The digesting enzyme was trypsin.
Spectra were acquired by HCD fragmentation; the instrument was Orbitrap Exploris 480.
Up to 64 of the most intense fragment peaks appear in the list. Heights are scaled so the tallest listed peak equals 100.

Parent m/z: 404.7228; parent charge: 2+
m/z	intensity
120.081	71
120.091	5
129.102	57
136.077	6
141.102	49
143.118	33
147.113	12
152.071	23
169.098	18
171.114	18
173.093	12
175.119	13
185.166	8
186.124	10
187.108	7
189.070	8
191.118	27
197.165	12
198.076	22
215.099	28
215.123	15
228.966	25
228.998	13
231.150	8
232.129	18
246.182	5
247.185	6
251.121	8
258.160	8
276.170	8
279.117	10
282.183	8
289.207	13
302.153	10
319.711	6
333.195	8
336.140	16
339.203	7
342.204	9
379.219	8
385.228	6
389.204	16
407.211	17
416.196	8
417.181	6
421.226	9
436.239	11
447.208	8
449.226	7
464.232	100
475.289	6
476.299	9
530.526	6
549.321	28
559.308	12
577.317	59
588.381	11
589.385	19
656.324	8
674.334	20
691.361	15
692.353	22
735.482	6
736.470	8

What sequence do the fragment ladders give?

Charge 2+ and m/z 404.7228 put the neutral mass of the precursor at 807.431 Da.

b fragments, read from the N-terminus, starting with one proton (1.007):
b2 276.170: +275.163 = a gap (could be F + K, in either order)
b3 407.211: +131.041 = M
b4 464.232: +57.021 = G
b5 577.317: +113.085 = L/I
b6 691.361: +114.044 = N
Delta mass, final b ion to full peptide (MH+ minus water): 99.07 = V

The steps fix [gap 275.163]MGLNV, where a mass stands for residues that they leave open. Leu and Ile weigh the same, so both are written L.

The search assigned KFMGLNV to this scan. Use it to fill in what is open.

275.163: KF, 275.163 by calculation
Its calculated mass is 807.431 Da, and the precursor gives 807.431.

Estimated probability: 0.90
Identified fragments:
* 232.129 = y2
* 276.170 = b2
* 407.211 = b3
* 464.232 = b4
* 577.317 = b5
* 691.361 = b6
* 258.160 = b2-H2O
* 389.204 = b3-H2O
* 447.208 = b4-NH3
* 559.308 = b5-H2O
* 674.334 = b6-NH3
* 379.219 = a3
* 436.239 = a4
* 549.321 = a5
* 302.153 = internal MGL
* 336.140 = internal FMG
* 416.196 = internal MGLN
* 120.081 = imm F